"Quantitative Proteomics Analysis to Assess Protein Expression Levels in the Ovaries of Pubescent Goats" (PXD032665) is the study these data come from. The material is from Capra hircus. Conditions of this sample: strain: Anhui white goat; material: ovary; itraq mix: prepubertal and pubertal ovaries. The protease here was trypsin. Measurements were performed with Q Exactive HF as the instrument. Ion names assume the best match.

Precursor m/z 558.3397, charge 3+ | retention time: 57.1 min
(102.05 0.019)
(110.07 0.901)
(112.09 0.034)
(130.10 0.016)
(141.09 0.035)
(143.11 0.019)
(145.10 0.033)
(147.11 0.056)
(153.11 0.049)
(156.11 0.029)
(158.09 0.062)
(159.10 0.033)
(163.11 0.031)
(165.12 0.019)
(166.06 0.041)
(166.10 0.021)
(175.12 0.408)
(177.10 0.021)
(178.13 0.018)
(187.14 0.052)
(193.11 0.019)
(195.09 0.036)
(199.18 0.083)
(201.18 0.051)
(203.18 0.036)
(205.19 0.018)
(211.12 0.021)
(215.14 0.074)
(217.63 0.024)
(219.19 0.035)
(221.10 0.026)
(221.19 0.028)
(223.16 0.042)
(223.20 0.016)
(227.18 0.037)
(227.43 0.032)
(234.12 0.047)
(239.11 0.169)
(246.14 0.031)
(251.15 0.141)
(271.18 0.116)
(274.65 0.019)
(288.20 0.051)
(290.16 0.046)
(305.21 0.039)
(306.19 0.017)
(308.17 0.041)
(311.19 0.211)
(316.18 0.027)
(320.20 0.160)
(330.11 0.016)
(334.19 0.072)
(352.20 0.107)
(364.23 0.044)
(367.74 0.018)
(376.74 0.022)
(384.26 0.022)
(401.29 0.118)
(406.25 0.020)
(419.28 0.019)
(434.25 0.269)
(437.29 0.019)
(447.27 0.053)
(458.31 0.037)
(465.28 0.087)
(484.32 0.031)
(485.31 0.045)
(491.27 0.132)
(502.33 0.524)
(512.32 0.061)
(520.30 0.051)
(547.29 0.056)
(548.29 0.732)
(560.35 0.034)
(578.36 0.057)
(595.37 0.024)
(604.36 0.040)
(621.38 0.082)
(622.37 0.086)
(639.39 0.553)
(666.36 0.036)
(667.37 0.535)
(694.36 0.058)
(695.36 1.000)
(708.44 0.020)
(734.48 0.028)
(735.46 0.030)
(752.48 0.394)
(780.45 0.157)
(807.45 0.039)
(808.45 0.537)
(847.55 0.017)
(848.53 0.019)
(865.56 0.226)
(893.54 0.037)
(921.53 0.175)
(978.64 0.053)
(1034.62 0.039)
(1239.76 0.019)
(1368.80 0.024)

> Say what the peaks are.
175.12 (y1 +R); 288.20 (y2 +L); 401.29 (y3 +L); 502.33 (y4 +T); 639.39 (y5 +H); 320.20 (y5^2); 752.48 (y6 +L); 376.74 (y6^2); 865.56 (y7 +L); 978.64 (y8 +L); 1239.76 (y11 +GGF); 434.25 (b1 +(itraq8)-E); 491.27 (b2 +G); 548.29 (b3 +G); 695.36 (b4 +F); 808.45 (b5 +L); 921.53 (b6 +L); 1034.62 (b7 +L); 158.09 (y1-NH3); 271.18 (y2-NH3); 384.26 (y3-NH3); 484.32 (y4-H2O); 485.31 (y4-NH3); 621.38 (y5-H2O); 622.37 (y5-NH3); 311.19 (y5-H2O^2); 734.48 (y6-H2O); 735.46 (y6-NH3); 367.74 (y6-H2O^2); 847.55 (y7-H2O); 848.53 (y7-NH3); 406.25 (a1); 520.30 (a3); 667.37 (a4); 780.45 (a5); 893.54 (a6); 187.14 (int. TL-CO); 199.18 (int. LL-CO); 211.12 (int. HT-CO); 215.14 (int. TL); 221.10 (int. HT-H2O); 223.16 (int. LH-CO); 227.18 (int. LL); 239.11 (int. HT); 251.15 (int. LH); 334.19 (int. LHT-H2O); 352.20 (int. LHT); 364.23 (int. LLH); 465.28 (int. LLHT); 102.05 (imm E); 110.07 (imm H); 112.09 (imm R-NH3); 305.21 (whole tag)

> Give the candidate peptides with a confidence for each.
(itraq8)-EGGFLLLHTLLR
Assignment confidence: 0.99
Alternatives: none in contention

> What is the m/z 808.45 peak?
m/z 808.45 is b5: the first 5 residues (EGGFL), charge 1+.

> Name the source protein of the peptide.
Fatty acid synthase (A0A8C2RSK8), residues 1618 to 1629 (not unique: other genes encoding it, 3).